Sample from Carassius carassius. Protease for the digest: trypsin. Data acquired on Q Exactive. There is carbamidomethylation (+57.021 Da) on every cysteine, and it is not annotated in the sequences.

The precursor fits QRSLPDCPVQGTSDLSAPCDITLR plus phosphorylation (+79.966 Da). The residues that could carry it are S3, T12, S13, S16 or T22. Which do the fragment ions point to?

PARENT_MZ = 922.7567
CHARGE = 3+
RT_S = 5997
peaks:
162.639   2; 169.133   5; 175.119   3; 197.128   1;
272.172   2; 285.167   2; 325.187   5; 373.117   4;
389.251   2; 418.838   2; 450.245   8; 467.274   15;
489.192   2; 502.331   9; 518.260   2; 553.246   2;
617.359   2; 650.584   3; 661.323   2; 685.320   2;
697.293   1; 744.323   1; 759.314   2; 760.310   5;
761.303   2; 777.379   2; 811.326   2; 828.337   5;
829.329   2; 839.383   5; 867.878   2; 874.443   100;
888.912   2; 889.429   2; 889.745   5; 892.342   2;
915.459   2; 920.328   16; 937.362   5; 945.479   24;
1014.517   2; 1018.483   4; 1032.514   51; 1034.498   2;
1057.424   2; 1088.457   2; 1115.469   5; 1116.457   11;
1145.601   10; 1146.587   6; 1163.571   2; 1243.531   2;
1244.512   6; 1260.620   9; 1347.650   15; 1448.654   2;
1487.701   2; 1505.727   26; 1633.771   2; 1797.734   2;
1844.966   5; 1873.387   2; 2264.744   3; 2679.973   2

For b7 at 937.362, y14 at 1505.727 and y15 at 1633.771, S3 gives a match and placement on T12 gives none. What is seen for b7 at 937.362, y12 at 1347.650 and y14 at 1505.727 fits S3 and does not fit S13. Supporting ion data: y9 at 1032.514, y12 at 1347.650 and y14 at 1505.727. Fit: S3, not S16. The site is S3, and the peptide is written QRS(ph)LPDCPVQGTSDLSAPCDITLR.

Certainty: 0.99
Peaks accounted for: PV-CO internal = 169.133, y1 = 175.119, PV internal = 197.128, b2 = 285.167, PVQ internal = 325.187, PDC internal = 373.117, y3 = 389.251, b4-H3PO4 = 467.274, y4 = 502.331, b9-H3PO4 2+ = 518.260, y5 = 617.359, b12-H3PO4 2+ = 661.323, PDCPVQ internal = 697.293, b6-H2O = 759.314, b6-NH3 = 760.310, y6 = 777.379, b14 2+ = 811.326, b7-H3PO4 = 839.383, b15 2+ = 867.878, y7 = 874.443, y17 2+ = 915.459, b7-NH3 = 920.328, b7 = 937.362, y8 = 945.479, y9-H2O = 1014.517, y9 = 1032.514, b9-H2O = 1115.469, b9-NH3 = 1116.457, y10 = 1145.601, b10-H3PO4 = 1163.571, b10-H2O = 1243.531, b10-NH3 = 1244.512, y11 = 1260.620, y12 = 1347.650, y14-H2O = 1487.701, y14 = 1505.727, y15 = 1633.771